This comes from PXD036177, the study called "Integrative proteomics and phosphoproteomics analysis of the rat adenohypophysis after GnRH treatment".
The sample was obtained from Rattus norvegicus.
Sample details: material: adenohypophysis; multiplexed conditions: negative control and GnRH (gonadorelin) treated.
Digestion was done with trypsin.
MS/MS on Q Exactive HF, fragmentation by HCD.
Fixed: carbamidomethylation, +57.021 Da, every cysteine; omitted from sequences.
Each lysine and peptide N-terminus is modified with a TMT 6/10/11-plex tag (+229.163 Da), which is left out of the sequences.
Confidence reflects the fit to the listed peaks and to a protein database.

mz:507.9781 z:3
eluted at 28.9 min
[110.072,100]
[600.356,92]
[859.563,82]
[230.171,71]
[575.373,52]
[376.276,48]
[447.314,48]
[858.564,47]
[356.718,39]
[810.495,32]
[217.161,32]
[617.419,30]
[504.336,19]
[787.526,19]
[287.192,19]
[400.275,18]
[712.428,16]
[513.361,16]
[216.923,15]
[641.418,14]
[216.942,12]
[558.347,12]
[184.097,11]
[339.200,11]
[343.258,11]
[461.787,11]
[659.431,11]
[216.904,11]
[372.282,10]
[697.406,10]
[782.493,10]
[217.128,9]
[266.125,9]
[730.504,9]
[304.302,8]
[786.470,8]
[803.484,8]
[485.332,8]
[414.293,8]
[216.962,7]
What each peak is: 376.276 -> y1+; 447.314 -> y2+; 575.373 -> y3+; 712.428 -> y4+; 356.718 -> y4++; 461.787 -> y6++; 343.258 -> b1+; 414.293 -> b2+; 485.332 -> b3+; 600.356 -> b4+; 697.406 -> b5+; 810.495 -> b6+; 558.347 -> y3-NH3+; 782.493 -> a6+; 266.125 -> int. HQ; 110.072 -> imm(H); 230.171 -> tag ion
Suggested sequence: LAADPLHQAK (prob. 0.99)
Mods: only the fixed ones
Intensity explained: 58%
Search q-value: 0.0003
Protein: Nesprin-2 (Syne2, A0A8I5ZNW6)
Location: 4756-4765
Organism: Rattus norvegicus
Observed mass: 1520.912 Da
Residues the ladder does not order: none